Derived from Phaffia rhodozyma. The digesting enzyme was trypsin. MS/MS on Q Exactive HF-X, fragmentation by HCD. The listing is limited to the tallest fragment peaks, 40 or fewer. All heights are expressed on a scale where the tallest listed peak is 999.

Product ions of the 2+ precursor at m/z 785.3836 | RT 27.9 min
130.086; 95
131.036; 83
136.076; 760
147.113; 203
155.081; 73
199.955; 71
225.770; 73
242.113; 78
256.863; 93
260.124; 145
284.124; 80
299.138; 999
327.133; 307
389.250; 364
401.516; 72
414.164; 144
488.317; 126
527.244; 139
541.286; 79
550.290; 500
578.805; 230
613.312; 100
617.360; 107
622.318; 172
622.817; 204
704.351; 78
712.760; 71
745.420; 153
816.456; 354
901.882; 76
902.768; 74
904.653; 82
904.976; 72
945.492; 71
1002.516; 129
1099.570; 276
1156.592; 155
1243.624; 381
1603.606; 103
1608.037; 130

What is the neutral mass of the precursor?
First m/z − 1.00728, then × 2: 1568.753 Da.

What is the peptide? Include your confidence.
YYSGPGEAQEVK[GG]K
Conf.: very likely, 95%

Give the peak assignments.
147.113 y1, 389.250 y2, 488.317 y3, 617.360 y4, 745.420 y5, 816.456 y6, 945.492 y7, 1002.516 y8, 1099.570 y9, 550.290 y9^2, 1156.592 y10, 578.805 y10^2, 1243.624 y11, 622.318 y11^2, 327.133 b2, 414.164 b3, 130.086 y1-17, 541.286 y9-18^2, 613.312 y11-18^2, 299.138 a2, 155.081 int GP, 242.113 int SGP, 284.124 int PGE, 136.076 imm(Y), 622.817 y11^2 M+1

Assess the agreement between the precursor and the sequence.
Computed m/z 785.3808, giving +3.5 ppm error.

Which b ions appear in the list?
b2 and b3.